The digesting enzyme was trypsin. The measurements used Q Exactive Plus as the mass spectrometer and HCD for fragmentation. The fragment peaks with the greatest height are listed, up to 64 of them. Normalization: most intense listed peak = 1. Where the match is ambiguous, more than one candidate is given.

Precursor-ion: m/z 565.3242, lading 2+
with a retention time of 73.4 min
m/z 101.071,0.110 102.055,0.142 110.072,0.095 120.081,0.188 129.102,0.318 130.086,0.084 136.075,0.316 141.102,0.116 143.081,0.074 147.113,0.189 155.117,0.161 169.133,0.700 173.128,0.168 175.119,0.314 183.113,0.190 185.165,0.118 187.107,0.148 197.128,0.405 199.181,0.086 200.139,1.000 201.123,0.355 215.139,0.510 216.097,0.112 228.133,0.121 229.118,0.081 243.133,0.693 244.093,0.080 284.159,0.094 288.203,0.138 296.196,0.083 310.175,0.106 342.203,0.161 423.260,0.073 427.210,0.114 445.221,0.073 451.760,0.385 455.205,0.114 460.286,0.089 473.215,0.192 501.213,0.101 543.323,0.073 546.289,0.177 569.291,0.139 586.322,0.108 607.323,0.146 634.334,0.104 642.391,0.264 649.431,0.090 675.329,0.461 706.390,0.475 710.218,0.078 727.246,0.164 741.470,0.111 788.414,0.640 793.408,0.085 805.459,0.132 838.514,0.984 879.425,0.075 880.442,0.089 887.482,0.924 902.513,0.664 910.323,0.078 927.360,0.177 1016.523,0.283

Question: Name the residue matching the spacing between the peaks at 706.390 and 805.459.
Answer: The gap is 99.069, which matches valine (V), residue mass 99.068.

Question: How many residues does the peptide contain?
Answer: Peptide length = 10 residues.

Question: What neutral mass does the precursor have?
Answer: It comes to 1128.634 Da, via (m/z − 1.00728) × 2.

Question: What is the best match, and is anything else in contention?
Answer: NIPVVM(+15.99)LTAR
How sure: almost certain

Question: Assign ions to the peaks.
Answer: 175.119 (y(1)+) | 200.139 (a(2)+) | 228.133 (b(2)+) | 296.196 (internal PVV) | 451.760 (y(8)++) | 460.286 (y(4)+) | 543.323 (y(5)-CH4SO+) | 607.323 (y(5)+) | 642.391 (y(6)-CH4SO+) | 706.390 (y(6)+) | 805.459 (y(7)+) | 838.514 (y(8)-CH4SO+) | 902.513 (y(8)+)

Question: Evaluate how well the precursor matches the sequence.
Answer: The m/z calculates to 565.3235, so the error is +1.2 ppm.

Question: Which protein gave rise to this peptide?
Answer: Phosphate regulon transcriptional regulatory protein PhoB (VC_0719, Q9KU11), residues 76 to 85.

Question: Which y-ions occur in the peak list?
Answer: y1, y4, y5, y6, y7 and y8.